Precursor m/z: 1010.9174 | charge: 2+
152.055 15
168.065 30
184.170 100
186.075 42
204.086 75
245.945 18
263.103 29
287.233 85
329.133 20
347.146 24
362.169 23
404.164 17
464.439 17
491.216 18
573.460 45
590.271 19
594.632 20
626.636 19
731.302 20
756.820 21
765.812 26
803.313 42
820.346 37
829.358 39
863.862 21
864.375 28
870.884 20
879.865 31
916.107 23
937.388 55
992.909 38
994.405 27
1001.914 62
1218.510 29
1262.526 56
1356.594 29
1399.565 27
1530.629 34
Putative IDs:
- FDVEMHTSRDHSSQSEE (99%)
Formula: C81H121N25O34S
Monoisotopic mass: 2019.8228 Da
Explained intensity: 43%
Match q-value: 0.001
Protein match: BCL2/adenovirus E1B 19 kDa protein-interacting protein 3-like (BNIP3L, O60238)
Residues: 106-122
Organism: Homo sapiens
Neutral mass: 2019.820 Da
Order not shown by the fragments: F1-D2, T7-D10, H11-Q14, S15-E16
Identified fragments:
* 263.103 = b2
* 362.169 = b3
* 491.216 = b4
* 756.820 = b13-NH3^2
* 765.812 = y13^2
* 803.313 = y7
* 820.346 = b14-H2O^2
* 829.358 = b14^2
* 863.862 = b15-H2O^2
* 879.865 = y15^2
* 937.388 = b16^2
* 1001.914 = p-H2O^2
* 1218.510 = b10
* 1262.526 = y11
* 1399.565 = y12
* 1530.629 = y13

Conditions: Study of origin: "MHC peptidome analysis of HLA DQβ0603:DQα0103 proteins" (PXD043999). The biological material was derived from Homo sapiens. Recorded for this sample: material: EBV-transformed B cell line, HLA-DQ peptidome. The samples were not digested with a protease. Data were collected with HCD fragmentation on Q Exactive.